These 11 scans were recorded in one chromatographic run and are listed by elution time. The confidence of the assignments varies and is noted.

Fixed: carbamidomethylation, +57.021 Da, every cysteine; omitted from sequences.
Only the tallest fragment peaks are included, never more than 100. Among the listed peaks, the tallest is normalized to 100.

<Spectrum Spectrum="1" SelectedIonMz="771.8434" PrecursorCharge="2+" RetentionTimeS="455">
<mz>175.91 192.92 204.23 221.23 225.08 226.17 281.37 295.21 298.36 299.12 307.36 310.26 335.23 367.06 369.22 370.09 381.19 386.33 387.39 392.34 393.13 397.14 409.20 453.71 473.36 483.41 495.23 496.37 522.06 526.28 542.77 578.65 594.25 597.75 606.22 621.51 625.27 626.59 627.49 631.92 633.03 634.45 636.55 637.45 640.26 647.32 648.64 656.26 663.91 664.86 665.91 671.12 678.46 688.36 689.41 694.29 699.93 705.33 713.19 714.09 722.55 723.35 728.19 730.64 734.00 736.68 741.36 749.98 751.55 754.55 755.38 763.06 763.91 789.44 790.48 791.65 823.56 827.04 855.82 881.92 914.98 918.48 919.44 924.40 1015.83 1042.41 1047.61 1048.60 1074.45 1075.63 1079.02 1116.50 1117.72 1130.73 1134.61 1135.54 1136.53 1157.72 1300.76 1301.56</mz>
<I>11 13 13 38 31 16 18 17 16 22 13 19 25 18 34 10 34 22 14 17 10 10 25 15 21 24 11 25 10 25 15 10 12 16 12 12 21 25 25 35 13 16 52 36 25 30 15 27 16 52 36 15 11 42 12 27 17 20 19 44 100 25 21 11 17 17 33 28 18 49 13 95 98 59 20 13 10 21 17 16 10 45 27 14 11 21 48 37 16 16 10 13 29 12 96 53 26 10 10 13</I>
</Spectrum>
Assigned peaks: y3 (386.33), y4 (473.36), y6 (688.36), y7 (789.44), y8 (918.48), y9 (1047.61), y10 (1134.61), y11++ (636.55), y12++ (664.86), y13++ (722.55), b4 (409.20), b5 (496.37), b6 (625.27), b9-H2O (924.40), precursor-H2O++ (763.06), y6 M+1 (689.41), y7 M+1 (790.48), y8 M+1 (919.44), y9 M+1 (1048.60), y10 M+1 (1135.54)
Candidate: VN[+0.9840]GHSEETSQSPNR [very strong]

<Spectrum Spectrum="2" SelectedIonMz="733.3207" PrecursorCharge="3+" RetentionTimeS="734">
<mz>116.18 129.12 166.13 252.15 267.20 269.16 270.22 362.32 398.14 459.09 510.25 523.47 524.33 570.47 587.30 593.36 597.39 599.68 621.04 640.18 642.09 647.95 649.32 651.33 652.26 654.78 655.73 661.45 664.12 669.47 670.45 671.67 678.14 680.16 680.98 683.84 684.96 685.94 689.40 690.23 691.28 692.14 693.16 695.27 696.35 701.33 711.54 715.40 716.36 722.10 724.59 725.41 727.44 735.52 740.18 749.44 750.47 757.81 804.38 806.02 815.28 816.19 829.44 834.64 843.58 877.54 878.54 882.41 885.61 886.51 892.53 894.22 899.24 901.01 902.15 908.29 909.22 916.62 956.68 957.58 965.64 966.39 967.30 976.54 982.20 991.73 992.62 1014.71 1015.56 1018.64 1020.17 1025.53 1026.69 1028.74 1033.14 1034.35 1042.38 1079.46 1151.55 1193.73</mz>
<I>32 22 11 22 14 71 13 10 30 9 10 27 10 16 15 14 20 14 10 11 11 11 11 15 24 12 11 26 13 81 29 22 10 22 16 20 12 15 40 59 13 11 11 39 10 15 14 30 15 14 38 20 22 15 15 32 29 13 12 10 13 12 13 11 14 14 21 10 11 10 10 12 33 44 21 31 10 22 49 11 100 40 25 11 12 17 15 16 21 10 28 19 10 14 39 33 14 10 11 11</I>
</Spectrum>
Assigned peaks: y1 (116.18), y7 (652.26), y8 (749.44), y9 (877.54), y10 (1014.71), y11 (1151.55), y14++ (722.10), y18++ (901.01), y19++ (965.64), b2 (269.16), b3 (398.14), b19++ (991.73), b20+++ (695.27), b20-H2O++ (1033.14), b12++ or b19+++ (661.45)
Candidate: MHEGDEGPGHHHKPGLGEGTP with a sodium ion in place of a proton (+21.982 Da); the site is not settled [strong]

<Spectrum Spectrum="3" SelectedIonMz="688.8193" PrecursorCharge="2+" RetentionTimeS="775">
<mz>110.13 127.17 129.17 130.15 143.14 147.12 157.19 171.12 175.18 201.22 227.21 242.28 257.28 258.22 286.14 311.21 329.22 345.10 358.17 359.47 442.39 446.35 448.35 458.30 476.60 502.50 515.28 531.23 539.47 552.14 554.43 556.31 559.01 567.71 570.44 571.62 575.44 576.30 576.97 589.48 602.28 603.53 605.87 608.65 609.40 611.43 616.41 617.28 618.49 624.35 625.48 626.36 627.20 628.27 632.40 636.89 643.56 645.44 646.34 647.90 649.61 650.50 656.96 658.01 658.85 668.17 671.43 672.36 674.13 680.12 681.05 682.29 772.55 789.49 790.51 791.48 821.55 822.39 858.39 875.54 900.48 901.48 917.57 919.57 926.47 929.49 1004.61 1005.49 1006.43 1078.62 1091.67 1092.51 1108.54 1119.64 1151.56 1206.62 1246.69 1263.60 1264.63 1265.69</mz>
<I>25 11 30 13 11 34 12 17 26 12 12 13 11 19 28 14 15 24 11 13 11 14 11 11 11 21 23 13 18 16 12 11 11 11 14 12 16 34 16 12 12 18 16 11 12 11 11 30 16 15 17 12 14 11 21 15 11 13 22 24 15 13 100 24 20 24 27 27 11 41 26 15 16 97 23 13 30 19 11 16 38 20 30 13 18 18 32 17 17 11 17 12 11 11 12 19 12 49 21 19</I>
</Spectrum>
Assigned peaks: y1 (147.12), y4 (502.50), y5 (617.28), y7 (789.49), y8 (917.57), y9 (1004.61), y10 (1091.67), y11 (1206.62), y12 (1263.60), b2 (171.12), b3 (286.14), b7 (645.44), b9 (875.54), y1-H2O (129.17), y2-H2O (257.28), y8-NH3 (900.48), b5-H2O (442.39), b9-NH3 (858.39), a2 (143.14), a3 or y2-NH3 (258.22), precursor-H2O++ (680.12), y7 M+1 (790.51), y8-NH3 M+1 (901.48), y9 M+1 (1005.49), y10 M+1 (1092.51), y12 M+1 (1264.63)
Candidate: IGDSSQGDN[+0.9840]NLQK [strong]; alternatively IGDSSQGDNN[+0.9840]LQK [very weak]
Localization is not certain.

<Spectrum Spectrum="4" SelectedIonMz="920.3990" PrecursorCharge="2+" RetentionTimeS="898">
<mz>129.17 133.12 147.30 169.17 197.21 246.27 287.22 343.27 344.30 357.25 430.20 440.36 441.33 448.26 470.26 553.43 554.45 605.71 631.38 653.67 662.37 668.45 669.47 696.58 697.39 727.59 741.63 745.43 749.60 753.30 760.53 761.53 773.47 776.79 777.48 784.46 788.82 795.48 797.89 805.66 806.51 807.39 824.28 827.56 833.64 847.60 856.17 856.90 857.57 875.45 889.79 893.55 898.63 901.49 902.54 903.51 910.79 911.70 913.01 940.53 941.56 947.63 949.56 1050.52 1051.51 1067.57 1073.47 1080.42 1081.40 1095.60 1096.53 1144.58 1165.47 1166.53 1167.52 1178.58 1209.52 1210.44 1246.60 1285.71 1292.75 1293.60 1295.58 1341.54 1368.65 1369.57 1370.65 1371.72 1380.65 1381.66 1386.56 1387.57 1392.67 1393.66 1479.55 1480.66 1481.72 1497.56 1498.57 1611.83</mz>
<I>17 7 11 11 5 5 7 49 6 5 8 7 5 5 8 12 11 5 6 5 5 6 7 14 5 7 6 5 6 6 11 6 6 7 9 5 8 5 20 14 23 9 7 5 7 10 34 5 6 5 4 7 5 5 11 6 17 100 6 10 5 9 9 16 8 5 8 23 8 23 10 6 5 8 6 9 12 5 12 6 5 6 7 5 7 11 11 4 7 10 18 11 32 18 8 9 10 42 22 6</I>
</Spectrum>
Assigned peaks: y1 (147.30), y2 (246.27), y3 (343.27), y5 (631.38), y6 (760.53), y7 (875.45), y10 (1144.58), y11 (1295.58), y12 (1392.67), y14++ (827.56), y15++ (856.17), b4 (448.26), b10 (1080.42), b11 (1209.52), b12 (1369.57), b13 (1497.56), b14++ (797.89), y1-H2O (129.17), y7-H2O (857.57), b2-H2O (169.17), b4-H2O (430.20), b13-H2O (1479.55), b13-NH3 (1480.66), a12 (1341.54), precursor-H2O++ (911.70), y6 M+1 (761.53), b10 M+1 (1081.40), b11 M+1 (1210.44), b12 M+1 (1370.65), y12 M+1 (1393.66), b13-NH3 M+1 (1481.72), b13 M+1 (1498.57)
Candidate: EGTCPEAPTDECKPVK and a sodium ion in place of a proton (+21.982 Da), position not fixed by the fragments [strong]

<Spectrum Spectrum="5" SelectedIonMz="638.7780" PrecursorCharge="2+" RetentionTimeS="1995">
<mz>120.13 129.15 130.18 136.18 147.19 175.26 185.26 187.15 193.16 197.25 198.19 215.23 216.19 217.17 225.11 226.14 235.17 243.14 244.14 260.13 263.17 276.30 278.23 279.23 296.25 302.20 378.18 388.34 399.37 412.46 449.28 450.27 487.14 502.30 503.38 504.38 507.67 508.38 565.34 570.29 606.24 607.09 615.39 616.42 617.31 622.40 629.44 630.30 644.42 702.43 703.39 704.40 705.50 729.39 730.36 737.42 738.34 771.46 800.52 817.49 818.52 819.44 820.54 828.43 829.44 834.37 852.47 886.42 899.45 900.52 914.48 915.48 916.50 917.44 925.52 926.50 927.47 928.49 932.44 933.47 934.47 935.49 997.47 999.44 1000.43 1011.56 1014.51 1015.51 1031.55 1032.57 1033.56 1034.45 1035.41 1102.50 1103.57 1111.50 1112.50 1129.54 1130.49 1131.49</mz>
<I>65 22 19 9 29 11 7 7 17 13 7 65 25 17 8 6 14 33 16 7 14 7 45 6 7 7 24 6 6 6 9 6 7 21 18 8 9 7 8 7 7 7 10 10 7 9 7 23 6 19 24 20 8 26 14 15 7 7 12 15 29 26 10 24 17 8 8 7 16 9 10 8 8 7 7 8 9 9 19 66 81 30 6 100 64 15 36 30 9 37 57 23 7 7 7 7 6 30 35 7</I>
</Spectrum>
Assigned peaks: y1 (147.19), y2 (278.23), y4 (502.30), y5 (630.30), y6 (729.39), y7 (828.43), y8 (899.45), y9 (1014.51), y10 (1129.54), y10++ (565.34), b2 (263.17), b3 (378.18), b4 (449.28), b9 (999.44), b10 (1130.49), y1-H2O (129.15), y2-H2O (260.13), y9-NH3 (997.47), y10-H2O (1111.50), b6-H2O (629.44), a2 (235.17), a10 (1102.50), y6 M+1 (730.36), y8 M+1 (900.52), b9 M+1 (1000.43), b10 M+1 (1131.49)
Candidate: FDDAVVQSDMK plus a sodium ion in place of a proton (+21.982 Da), site not determined [strong]

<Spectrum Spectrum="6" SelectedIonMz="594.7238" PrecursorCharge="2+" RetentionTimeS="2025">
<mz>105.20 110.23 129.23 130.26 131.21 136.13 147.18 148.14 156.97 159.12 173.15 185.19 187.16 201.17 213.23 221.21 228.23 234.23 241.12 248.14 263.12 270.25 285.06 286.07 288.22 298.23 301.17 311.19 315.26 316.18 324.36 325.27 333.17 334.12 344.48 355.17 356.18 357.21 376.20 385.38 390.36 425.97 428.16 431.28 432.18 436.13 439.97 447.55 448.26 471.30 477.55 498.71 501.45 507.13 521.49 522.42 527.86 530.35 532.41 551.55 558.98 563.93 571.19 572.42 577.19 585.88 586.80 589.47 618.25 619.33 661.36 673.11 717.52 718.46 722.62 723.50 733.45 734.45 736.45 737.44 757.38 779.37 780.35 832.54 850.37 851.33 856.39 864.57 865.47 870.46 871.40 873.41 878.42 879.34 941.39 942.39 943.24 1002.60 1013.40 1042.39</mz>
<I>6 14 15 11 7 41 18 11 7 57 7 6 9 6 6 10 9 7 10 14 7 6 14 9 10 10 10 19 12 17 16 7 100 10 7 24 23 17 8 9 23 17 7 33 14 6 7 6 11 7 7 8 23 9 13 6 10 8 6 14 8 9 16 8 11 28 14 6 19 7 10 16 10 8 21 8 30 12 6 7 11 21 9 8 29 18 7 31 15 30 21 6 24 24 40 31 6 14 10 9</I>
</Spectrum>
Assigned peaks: none made
Candidate: no confident match

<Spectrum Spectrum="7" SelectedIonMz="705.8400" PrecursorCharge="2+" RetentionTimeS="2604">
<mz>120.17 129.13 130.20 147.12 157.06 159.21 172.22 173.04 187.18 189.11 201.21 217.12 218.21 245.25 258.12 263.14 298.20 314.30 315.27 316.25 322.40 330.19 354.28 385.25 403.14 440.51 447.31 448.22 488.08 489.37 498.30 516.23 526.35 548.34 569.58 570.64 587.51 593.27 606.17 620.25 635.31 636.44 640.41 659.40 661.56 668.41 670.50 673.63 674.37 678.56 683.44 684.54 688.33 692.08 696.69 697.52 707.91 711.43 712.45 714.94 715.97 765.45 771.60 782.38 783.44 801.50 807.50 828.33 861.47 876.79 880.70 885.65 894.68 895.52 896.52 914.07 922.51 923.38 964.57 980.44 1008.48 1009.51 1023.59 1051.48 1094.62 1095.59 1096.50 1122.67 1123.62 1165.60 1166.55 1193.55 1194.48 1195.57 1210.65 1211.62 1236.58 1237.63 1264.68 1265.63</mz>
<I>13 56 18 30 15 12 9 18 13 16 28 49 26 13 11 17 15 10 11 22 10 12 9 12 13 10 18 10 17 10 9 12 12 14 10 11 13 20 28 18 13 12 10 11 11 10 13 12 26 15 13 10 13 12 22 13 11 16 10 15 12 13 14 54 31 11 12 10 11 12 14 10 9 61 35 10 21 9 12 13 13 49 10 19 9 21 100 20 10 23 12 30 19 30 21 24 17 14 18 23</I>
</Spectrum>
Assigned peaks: y1 (147.12), y2 (218.21), y5 (489.37), y6 (640.41), y7 (711.43), y8 (782.38), y9 (895.52), y10 (1008.48), y11 (1095.59), y11++ (548.34), y12 (1210.65), y13++ (670.50), b3 (316.25), b4 (403.14), b5 (516.23), b9 (922.51), b10 (1051.48), b12 (1193.55), b13 (1264.68), y1-H2O (129.13), b3-H2O (298.20), b4-H2O (385.25), b5-H2O (498.30), b2 or y2-NH3 (201.21), y8 M+1 (783.44), y9 M+1 (896.52), b9 M+1 (923.38), b12 M+1 (1194.48)
Candidate: AEDSLLAAEEAAAK and a sodium ion in place of a proton (+21.982 Da), position not fixed by the fragments [strong]

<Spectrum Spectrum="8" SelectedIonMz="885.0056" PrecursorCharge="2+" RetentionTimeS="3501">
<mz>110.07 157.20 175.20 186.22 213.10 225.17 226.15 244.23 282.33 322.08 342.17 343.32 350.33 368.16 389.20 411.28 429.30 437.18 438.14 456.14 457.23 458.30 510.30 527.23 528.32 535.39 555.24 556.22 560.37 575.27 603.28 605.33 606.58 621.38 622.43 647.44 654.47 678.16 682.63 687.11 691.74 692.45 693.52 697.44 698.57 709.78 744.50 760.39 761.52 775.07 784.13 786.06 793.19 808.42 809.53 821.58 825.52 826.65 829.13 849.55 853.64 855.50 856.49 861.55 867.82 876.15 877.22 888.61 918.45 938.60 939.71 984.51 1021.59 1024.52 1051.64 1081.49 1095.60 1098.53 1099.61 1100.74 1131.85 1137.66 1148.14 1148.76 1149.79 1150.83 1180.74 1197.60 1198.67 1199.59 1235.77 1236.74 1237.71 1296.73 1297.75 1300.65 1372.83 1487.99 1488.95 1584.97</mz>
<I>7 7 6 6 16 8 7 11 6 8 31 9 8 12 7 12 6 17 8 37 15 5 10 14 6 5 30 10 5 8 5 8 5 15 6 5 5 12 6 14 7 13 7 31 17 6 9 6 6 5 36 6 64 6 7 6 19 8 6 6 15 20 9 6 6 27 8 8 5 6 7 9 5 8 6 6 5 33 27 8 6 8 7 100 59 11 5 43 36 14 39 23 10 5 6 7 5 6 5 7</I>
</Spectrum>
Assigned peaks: y1 (175.20), y7 (697.44), y8 (825.52), y9 (938.60), y10 (1051.64), y11 (1148.76), y12 (1235.77), y13 (1372.83), y13++ (687.11), y14 (1487.99), y14++ (744.50), y15 (1584.97), y15++ (793.19), y16++ (849.55), b3 (282.33), b6 (621.38), y8-NH3 (808.42), y13-H2O++ (678.16), y15-H2O++ (784.13), b6-H2O (603.28), precursor-H2O++ (876.15), H immonium (110.07), b6 M+1 (622.43), y7 M+1 (698.57), y8 M+1 (826.65), y11 M+1 (1149.79), y12 M+1 (1236.74), y14 M+1 (1488.95)
Candidate: ALPDHSPLLQPGLAALR [very strong]

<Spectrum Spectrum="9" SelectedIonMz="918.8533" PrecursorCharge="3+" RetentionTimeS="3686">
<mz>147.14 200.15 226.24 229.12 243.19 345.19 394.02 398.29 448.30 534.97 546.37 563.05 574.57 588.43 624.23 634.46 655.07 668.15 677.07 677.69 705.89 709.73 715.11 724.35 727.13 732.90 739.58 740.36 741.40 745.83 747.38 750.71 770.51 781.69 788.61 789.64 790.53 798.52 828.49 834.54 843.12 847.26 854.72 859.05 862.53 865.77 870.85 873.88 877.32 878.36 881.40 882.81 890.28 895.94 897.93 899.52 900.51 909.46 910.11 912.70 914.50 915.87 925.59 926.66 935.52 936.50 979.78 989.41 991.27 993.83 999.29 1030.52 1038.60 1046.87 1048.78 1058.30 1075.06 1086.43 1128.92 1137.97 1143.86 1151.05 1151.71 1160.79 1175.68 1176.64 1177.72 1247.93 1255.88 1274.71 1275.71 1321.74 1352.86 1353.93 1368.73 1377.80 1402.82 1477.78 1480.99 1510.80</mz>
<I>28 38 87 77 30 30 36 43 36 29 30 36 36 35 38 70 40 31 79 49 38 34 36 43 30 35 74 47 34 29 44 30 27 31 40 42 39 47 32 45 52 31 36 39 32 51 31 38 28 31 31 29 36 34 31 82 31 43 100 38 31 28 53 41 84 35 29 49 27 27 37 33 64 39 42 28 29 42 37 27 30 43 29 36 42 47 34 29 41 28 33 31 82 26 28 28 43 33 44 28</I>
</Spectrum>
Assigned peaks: y2 (229.12), y10 (1030.52), y13 (1352.86), y13++ (677.07), y14 (1480.99), y16++ (859.05), y17++ (915.87), y18++ (989.41), b2 (243.19), b8 (925.59), b9 (1038.60), b10 (1175.68), b10++ (588.43), b11 (1274.71), b12 (1402.82), b13++ (750.71), b21++ (1151.05), y23-H2O++ (1247.93), y13 M+1 (1353.93)
Candidate: IEGLDIHFIHVKPPQLPAGHTPKPL [very strong]

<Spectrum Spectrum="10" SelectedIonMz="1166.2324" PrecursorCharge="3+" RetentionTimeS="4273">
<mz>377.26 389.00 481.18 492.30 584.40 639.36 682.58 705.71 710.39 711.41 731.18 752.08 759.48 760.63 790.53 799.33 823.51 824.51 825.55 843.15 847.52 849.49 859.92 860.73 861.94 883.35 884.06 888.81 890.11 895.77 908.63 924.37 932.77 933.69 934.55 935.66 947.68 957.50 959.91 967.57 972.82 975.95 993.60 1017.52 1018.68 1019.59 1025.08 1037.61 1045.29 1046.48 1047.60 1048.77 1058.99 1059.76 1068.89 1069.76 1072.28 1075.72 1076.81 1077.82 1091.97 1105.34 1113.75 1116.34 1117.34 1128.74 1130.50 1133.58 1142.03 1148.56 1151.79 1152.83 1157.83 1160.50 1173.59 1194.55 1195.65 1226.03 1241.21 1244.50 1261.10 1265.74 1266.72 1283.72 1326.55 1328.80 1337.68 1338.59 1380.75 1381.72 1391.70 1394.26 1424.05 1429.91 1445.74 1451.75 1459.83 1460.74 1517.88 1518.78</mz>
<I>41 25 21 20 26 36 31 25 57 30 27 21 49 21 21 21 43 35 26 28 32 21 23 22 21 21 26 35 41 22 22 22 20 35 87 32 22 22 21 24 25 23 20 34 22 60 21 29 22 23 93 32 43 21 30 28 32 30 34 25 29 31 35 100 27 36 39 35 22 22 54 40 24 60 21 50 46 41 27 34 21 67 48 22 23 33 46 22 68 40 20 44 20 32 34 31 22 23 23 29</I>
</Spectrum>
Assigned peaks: y3 (377.26), y4 (492.30), y7 (790.53), y8 (847.52), y9 (934.55), y10 (1047.60), y11 (1194.55), y12 (1265.74), y13 (1380.75), y14 (1517.88), y20++ (1076.81), y21+++ (752.08), b5 (639.36), b6 (710.39), b7 (823.51), b9 (1017.52), b13 (1459.83), b16++ (859.92), b17++ (933.69), b19++ (1058.99), b20++ (1116.34), b21++ (1151.79), b6 M+1 (711.41), y9 M+1 (935.66), b9 M+1 (1018.68), y10 M+1 (1048.77), y11 M+1 (1195.65), y12 M+1 (1266.72), y13 M+1 (1381.72), b13 M+1 (1460.74)
Candidate: LCDLHAIHGILTN[+0.9840]SGDFLHDAFLSGAQVDMAR at M+1 [strong]

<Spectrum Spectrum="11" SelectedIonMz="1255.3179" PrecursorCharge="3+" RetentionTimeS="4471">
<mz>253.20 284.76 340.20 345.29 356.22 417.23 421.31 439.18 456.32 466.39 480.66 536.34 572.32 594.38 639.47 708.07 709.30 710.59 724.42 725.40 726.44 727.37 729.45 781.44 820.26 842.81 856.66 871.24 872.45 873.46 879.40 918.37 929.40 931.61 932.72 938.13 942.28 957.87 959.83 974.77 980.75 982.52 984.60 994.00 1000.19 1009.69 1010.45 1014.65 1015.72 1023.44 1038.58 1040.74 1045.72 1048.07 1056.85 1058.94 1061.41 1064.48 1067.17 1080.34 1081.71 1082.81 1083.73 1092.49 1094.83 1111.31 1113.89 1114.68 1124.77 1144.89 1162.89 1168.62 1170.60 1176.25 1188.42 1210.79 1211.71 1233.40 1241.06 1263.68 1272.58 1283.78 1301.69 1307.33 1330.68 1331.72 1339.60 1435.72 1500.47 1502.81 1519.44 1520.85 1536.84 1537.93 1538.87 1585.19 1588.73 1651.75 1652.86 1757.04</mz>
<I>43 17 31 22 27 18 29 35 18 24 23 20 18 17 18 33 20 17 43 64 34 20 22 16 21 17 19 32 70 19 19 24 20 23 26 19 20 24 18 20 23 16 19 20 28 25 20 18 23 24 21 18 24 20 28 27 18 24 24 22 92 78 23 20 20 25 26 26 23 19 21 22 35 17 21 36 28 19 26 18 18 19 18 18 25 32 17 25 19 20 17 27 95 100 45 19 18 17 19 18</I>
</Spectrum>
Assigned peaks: y6 (724.42), y7 (871.24), y8 (984.60), y9 (1081.71), y10 (1210.79), y13 (1536.84), y14 (1651.75), y16++ (931.61), y17++ (982.52), y21++ (1233.40), y26++ (1519.44), b2 (253.20), b3 (340.20), b4 (439.18), b6 (639.47), b10 (1023.44), b11 (1170.60), b18++ (1000.19), b19++ (1056.85), b21++ (1162.89), b4-H2O (421.31), y9 M+1 (1082.81), y10 M+1 (1211.71), y13 M+1 (1537.93), y14 M+1 (1652.86)
Candidate: DHSVSLSPSLFKPEEFTPLDPTQEPIFPPELLR at M+1 [very strong]

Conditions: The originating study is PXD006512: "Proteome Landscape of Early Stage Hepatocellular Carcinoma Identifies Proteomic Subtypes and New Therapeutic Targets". The sample originates from Homo sapiens. Proteins were cut into peptides with trypsin. For these measurements the instrument was Orbitrap Fusion and fragmentation was done by HCD. Fragment m/z values are accurate only to about 0.5.